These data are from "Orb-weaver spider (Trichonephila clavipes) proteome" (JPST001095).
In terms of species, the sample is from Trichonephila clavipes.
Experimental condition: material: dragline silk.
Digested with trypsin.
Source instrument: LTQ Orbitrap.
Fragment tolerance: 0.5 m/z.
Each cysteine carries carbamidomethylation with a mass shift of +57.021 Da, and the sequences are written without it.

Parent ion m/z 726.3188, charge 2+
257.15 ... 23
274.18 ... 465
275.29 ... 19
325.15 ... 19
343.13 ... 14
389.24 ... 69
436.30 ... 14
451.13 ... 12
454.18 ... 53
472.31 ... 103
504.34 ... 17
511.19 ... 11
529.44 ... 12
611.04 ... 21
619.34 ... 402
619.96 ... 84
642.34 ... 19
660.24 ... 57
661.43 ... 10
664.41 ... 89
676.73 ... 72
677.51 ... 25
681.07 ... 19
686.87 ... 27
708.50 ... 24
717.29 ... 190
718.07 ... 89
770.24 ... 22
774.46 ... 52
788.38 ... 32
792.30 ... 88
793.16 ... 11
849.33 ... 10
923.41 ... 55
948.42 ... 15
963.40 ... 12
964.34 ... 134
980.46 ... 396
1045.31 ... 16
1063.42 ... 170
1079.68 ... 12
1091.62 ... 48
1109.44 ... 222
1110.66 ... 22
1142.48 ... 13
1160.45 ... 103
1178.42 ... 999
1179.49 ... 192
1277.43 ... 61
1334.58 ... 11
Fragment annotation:
| m/z | ion |
|---|---|
| 257.15 | y2-NH3 |
| 274.18 | y2 |
| 325.15 | b3-H2O |
| 389.24 | y3 |
| 454.18 | b4-H2O |
| 472.31 | b4 |
| 619.34 | y10++ |
| 642.34 | b6-H2O |
| 660.24 | b6 |
| 661.43 | b6 isotope |
| 664.41 | y5 |
| 676.73 | y11++ |
| 717.29 | precursor-H2O++ |
| 770.24 | b7-H2O |
| 774.46 | y6-H2O |
| 788.38 | b7 |
| 792.30 | y6 |
| 793.16 | y6 isotope |
| 923.41 | y7 |
| 948.42 | b8 |
| 980.46 | y8 |
| 1063.42 | b9 |
| 1109.44 | y9 |
| 1160.45 | b10-H2O |
| 1178.42 | b10 |
| 1179.49 | b10 isotope |
| 1277.43 | b11 |
| 1334.58 | y11-H2O |
Ranked matches:
1) VDKEGMQCDDVR | 99%
Monoisotopic mass: 1450.6181 Da
Error: +3.4 ppm
Cleavages seen: 11 of 11
Protein: Spider silk-constituting element SpiCE-NMa1 (SpiCE-NMa1, A0A8X6WFD3)
Protein positions: 32-43
Measured neutral mass: 1450.623 Da
Order taken from the database: none